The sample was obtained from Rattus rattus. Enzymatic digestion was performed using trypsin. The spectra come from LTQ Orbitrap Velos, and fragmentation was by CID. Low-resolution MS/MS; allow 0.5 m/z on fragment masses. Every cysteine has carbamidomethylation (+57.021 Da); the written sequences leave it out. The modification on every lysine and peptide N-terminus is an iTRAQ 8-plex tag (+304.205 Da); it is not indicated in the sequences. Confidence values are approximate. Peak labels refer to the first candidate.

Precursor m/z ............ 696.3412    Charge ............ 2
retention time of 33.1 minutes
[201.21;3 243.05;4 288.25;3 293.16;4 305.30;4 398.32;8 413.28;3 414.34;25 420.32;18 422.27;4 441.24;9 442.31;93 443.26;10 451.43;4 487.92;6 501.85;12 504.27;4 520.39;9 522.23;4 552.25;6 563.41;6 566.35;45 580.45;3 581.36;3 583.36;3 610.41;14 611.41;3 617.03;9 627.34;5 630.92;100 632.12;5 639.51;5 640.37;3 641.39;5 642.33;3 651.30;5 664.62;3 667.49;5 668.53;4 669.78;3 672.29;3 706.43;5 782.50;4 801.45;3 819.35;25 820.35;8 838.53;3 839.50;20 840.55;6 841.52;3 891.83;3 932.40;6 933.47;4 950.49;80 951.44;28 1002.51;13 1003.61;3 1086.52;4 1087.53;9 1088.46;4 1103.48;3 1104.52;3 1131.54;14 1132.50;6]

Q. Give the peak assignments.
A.
- 630.92: b9++
- 442.31: b1+
- 950.49: y9+
- 566.35: b8++
- 951.44: y9+ isotope
- 414.34: a1+
- 839.50: b6+
- 420.32: b6++
- 610.41: b3+
- 1131.54: b8+
- 1002.51: b7+
- 501.85: b7++
- 443.26: b1+ isotope
- 932.40: y9-H2O+
- 1132.50: b8+ isotope
- 840.55: b6+ isotope
- 639.51: a4+
- 706.43: b5-H2O+
- 667.49: b4+
- 933.47: y9-H2O+ isotope
- 782.50: y7+
- 1003.61: b7+ isotope
- 611.41: b3+ isotope

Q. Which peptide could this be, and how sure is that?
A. HPAGGDYEEL - 99%

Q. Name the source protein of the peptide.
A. Rab-like protein 6 (Rabl6, A6JT87, Rattus norvegicus), residues 722 to 731.

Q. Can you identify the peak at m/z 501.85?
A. m/z 501.85 represents b7++, namely the first 7 residues (HPAGGDY), charge 2+.

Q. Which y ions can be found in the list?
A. y7 and y9.

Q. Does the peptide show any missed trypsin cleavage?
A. No missed sites.